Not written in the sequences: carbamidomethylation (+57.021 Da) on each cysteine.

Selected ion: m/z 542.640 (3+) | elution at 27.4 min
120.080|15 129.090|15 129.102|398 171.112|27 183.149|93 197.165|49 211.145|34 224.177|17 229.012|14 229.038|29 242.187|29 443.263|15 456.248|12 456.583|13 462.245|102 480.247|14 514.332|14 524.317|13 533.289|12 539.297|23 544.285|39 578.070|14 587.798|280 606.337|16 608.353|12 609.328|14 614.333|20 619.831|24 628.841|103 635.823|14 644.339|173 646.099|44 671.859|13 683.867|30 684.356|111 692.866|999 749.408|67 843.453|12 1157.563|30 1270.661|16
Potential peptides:
1. KIPLSGSNQEIRRQ [fairly high]
Modified residues: none
Molecular formula: C68H120N24O22
Share of listed intensity explained: 68%
Species: Homo sapiens
Measured neutral mass: 1624.898 Da
Stretches of unproven order: G6-Q14
Annotation: 183.149: internal IP-CO, 211.145: internal IP, 224.177: b2-H2O, 242.187: b2, 462.245: y12+++, 544.285: y9++, 587.798: y10++, 635.823: y11-NH3++, 644.339: y11++, 683.867: y12-H2O++, 684.356: y12-NH3++, 692.866: y12++, 749.408: y13++, 1157.563: y10-NH3

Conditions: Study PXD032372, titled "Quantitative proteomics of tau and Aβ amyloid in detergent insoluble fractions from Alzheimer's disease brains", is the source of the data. Species sampled: Homo sapiens. 1% sarkosyl extraction of frontal cortex, 100,000g pellet, trypsin or Lys-N digestion, stable isotope labelled standards, label-free LC-MS/MS on Orbitrap. Conditions of this sample: material: frontal cortex; clinical group: Alzheimer's disease. The peptides result from digestion with Lys-N. Spectra were recorded on Orbitrap Eclipse using HCD fragmentation.